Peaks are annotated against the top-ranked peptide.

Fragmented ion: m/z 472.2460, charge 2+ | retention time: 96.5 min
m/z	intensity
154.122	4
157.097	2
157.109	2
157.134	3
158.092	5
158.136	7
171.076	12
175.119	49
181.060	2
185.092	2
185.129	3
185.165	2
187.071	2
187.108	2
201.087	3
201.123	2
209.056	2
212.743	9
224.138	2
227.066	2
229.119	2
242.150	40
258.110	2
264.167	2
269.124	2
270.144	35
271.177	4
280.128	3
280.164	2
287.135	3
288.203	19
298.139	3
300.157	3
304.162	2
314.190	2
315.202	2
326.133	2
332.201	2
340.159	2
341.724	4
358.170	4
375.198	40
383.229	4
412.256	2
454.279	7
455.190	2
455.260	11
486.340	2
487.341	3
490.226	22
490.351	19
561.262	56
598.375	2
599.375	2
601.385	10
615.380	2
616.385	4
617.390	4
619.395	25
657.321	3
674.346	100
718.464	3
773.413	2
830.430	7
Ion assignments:
ion	m/z
y6	674.35
y5	561.26
y1	175.12
a3	242.15
y3	375.20
b3	270.14
y4	490.23
b2	171.08
y8	830.43
y1-NH3	158.09
b4	383.23
y3-NH3	358.17
internal LAD	300.16
internal LA-CO	157.13
internal AE	201.09
internal LA	185.13
y2-NH3	287.14
y6-NH3	657.32
internal GV	157.10
internal ADA	258.11
y2	304.16
y1-H2O	157.11
internal AD	187.07
y7	773.41
ID: [Acetyl]-AGVLADAER (99%)
PTMs: acetylation on the N-terminus | Formula: C39H66N12O15 | Precursor mass error: +0.4 ppm | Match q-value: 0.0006 | From protein: TOG domain-containing protein (CHLRE_01g015600v5, A0A2K3E5R0) | Precursor neutral mass: 942.477 Da | Residues whose order the peaks leave open: none

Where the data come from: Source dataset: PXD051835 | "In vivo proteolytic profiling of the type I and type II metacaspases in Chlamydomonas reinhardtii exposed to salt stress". The analysed material came from Chlamydomonas reinhardtii. Conditions of this sample: material: cells; extract: N-terminal peptides enriched by strong cation exchange; mix: wild type (light label) and metacaspase mutant (heavy label). Digestion of the proteins employed trypsin. Fragmentation was carried out by HCD, with Q Exactive HF as the instrument.